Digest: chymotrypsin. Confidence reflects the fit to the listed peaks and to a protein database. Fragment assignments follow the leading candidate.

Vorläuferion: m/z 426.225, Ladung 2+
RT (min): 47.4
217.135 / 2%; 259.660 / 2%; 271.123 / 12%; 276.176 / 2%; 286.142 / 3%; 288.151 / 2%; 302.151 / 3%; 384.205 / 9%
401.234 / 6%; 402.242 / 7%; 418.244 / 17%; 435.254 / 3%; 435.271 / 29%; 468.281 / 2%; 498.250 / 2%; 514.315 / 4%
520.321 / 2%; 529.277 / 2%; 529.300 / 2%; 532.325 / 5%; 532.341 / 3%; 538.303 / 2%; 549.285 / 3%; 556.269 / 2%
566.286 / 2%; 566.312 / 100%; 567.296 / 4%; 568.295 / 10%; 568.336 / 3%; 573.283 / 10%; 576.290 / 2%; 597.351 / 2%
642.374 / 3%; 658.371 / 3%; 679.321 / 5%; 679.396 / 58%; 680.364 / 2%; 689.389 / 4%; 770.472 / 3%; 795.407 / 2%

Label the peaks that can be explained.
[(286.14, "b3"), (288.15, "int MR"), (401.23, "int LMR"), (418.24, "y3-NH3"), (435.27, "y3"), (514.32, "int LMRL"), (549.29, "y4-NH3"), (566.31, "y4"), (573.28, "b5"), (679.40, "y5")]

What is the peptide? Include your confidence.
GDLMRLF - very high

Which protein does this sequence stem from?
Serine/threonine-protein phosphatase BSL1 (BSL1, Q8L7U5), residues 590 to 596 (shared; other genes: 12).